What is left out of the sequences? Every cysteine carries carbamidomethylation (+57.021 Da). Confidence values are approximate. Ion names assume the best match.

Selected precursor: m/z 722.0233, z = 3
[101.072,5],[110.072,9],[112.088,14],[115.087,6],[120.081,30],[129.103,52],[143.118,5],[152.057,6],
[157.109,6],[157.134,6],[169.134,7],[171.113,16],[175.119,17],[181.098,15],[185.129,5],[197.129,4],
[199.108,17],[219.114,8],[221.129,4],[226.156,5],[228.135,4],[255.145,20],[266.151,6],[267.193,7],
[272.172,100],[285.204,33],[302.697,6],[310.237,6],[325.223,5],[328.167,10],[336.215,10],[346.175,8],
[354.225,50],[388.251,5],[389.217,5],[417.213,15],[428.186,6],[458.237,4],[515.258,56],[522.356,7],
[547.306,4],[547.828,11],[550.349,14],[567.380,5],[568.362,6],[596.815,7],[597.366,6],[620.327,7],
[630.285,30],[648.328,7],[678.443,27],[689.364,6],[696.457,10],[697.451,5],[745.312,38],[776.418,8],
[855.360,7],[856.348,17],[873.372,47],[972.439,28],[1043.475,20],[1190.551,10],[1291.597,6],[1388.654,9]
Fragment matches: 175.12 y1+ | 272.17 y2+ | 458.24 y4+ | 515.26 y5+ | 630.29 y6+ | 745.31 y7+ | 873.37 y8+ | 972.44 y9+ | 1043.48 y10+ | 1190.55 y11+ | 1291.60 y12+ | 1388.65 y13+ | 285.20 b2+ | 648.33 b5+ | 776.42 b6+ | 596.82 b10++ | 157.11 y1-H2O+ | 255.15 y2-NH3+ | 855.36 y8-H2O+ | 856.35 y8-NH3+ | 428.19 y8-H2O++ | 267.19 b2-H2O+ | 354.23 b3-H3PO4+ | 550.35 b5-H3PO4+ | 678.44 b6-H3PO4+ | 388.25 b7-H3PO4++ | 547.83 b10-H3PO4++ | 597.37 b11-H3PO4++ | 620.33 a5+ | 689.36 precursor-H3PO4+++ | 143.12 internal AV-CO | 169.13 internal PV-CO | 171.11 internal AV | 181.10 internal PT-H2O | 197.13 internal PV | 199.11 internal PT | 219.11 internal FA | 226.16 internal KP | 228.14 internal VQ | 325.22 internal PVK | 328.17 internal PTF-H2O | 346.18 internal PTF | 417.21 internal PTFA | 101.07 immonium Q | 112.09 immonium R-NH3 | 120.08 immonium F
ID: RKS(+79.97)PVKPTFAVQDDGGEPR, near certain, 99%
Mods: phosphorylation on S3; Formula: C90H147N28O32P; Calculated monoisotopic mass: 2163.0474 Da; Error: +0.3 ppm; Intensity explained: 83%; Backbone bonds with an ion: 14 of 18; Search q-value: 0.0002; Taxon: Neurospora crassa

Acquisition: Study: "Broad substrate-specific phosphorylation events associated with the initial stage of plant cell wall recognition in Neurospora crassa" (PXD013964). The sample was sourced from Neurospora crassa. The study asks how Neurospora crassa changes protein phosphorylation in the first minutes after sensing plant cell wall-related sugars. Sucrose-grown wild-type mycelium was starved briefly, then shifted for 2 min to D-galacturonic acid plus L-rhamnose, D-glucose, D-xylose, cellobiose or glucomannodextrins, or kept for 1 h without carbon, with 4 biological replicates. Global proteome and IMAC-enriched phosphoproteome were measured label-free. The protease here was trypsin. Measured on Q Exactive.